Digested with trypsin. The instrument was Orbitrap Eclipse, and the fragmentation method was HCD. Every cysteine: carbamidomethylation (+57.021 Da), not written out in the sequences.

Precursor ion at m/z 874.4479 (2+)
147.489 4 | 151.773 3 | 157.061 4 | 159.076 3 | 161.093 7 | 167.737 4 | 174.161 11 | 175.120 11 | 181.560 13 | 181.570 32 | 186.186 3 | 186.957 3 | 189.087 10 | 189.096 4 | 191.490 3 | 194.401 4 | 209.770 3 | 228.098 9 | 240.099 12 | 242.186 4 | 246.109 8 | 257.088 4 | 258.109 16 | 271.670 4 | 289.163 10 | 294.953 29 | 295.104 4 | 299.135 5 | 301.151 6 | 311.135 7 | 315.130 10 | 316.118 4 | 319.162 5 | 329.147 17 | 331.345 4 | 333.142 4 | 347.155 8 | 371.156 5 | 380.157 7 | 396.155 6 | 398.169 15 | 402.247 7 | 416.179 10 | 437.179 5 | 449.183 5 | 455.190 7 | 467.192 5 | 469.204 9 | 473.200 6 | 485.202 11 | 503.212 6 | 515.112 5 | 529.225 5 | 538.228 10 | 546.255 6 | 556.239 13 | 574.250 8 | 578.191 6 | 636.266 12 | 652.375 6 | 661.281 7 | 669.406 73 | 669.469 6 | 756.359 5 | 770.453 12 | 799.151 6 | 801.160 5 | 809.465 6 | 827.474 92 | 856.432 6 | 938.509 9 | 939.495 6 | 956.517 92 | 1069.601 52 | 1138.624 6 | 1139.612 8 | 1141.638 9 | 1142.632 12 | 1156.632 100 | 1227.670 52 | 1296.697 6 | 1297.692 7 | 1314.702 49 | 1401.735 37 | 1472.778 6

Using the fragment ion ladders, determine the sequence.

With m/z 874.4479 and charge 2+, the precursor has a neutral mass of 1746.881 Da.

y ions: C-terminus first, starting mass water plus a proton (19.018):
y1 175.120: +156.102 = R
y2 289.163: +114.043 = N
y3 402.247: +113.084 = L/I
y(n) 669.406: +267.159 = a gap (residues unknown)
y(n) 770.453: +101.047 = T
y(n) 827.474: +57.021 = G
y(n) 956.517: +129.043 = E
y(n) 1069.601: +113.084 = L/I
y(n) 1156.632: +87.031 = S
y(n) 1227.670: +71.038 = A
y(n) 1314.702: +87.032 = S
y(n) 1401.735: +87.033 = S
y(n) 1472.778: +71.043 = A
Step from the final y ion to the whole peptide (MH+): 275.11 = maybe F + Q, or K + M(+15.99), or M(+15.99) + Q; order not shown

b-ion series, N-terminus onward, starting at 1.007 (a proton):
b2 189.087: +188.080 = maybe G + M, or S + T; order not shown
b4 347.155: +158.068 = maybe A + S, or G + T; order not shown

b 189.087 plus y 1472.778 differs from the neutral mass plus two protons by 87.03 = S

What the steps support is [gap 188.080]SASSASLEGT[gap 267.159]LNR; they leave the rest open. Read L as L or I.

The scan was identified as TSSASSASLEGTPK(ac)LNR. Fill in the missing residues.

188.080 = TS (calculated 188.080)
267.159 = PK(ac) (calculated 267.158)
Whole peptide: calculated 1746.875 Da, measured 1746.881.

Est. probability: 99%
Marked peaks:
* 159.076 = int. SA
* 161.093 = a2
* 175.120 = y1
* 189.087 = b2
* 228.098 = int. SSA-H2O
* 246.109 = int. SSA
* 258.109 = b3-H2O
* 289.163 = y2
* 319.162 = a4
* 329.147 = b4-H2O
* 333.142 = int. SSAS
* 347.155 = b4
* 402.247 = y3
* 416.179 = b5-H2O
* 503.212 = b6-H2O
* 574.250 = b7-H2O
* 652.375 = y5-NH3
* 661.281 = b8-H2O
* 669.406 = y5
* 770.453 = y6
* 809.465 = y7-H2O
* 827.474 = y7
* 938.509 = y8-H2O
* 939.495 = y8-NH3
* 956.517 = y8
* 1069.601 = y9
* 1138.624 = y10-H2O
* 1139.612 = y10-NH3
* 1156.632 = y10
* 1227.670 = y11
* 1296.697 = y12-H2O
* 1297.692 = y12-H2O isotope
* 1314.702 = y12
* 1401.735 = y13
* 1472.778 = y14